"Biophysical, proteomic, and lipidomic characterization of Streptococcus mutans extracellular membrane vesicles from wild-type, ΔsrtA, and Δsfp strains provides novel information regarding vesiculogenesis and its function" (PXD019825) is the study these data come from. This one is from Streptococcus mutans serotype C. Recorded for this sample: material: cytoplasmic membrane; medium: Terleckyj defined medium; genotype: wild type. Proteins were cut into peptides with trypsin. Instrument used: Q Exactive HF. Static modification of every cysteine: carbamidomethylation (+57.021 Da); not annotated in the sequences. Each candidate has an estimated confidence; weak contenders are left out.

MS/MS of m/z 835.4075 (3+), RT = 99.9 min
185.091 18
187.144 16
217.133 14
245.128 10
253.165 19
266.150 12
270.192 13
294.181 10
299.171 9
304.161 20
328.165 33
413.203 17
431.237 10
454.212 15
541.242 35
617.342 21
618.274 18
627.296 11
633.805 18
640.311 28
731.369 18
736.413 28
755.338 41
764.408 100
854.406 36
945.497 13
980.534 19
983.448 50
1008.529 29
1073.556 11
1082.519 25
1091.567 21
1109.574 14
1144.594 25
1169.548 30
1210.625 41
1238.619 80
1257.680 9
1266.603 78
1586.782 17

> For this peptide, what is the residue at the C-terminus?
That is lysine (K).

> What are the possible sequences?
#1 LRPSYFPFTEPSVEVDVSCFK, probability 0.99

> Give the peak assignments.
294.181: y2 | 454.212: y3 | 541.242: y4 | 640.311: y5 | 755.338: y6 | 854.406: y7 | 983.448: y8 | 1082.519: y9 | 1169.548: y10 | 1266.603: y11 | 633.805: y11²⁺ | 270.192: b2 | 617.342: b5 | 764.408: b6 | 431.237: b7²⁺ | 1008.529: b8 | 1109.574: b9 | 1238.619: b10 | 253.165: b2-NH3 | 1091.567: b9-H2O | 736.413: a6 | 980.534: a8 | 1210.625: a10 | 185.091: internal PS | 217.133: internal FP-CO | 245.128: internal FP | 413.203: internal EPSV | 627.296: internal PSVEVD
Probably mixed in: LTSDAQTGHQMTYQEFDKIAQTLIAQDER (4+), giving 304.161: y2 | 731.369: y6 | 945.497: y8 | 1073.556: y9 | 1144.594: y10 | 1257.680: y11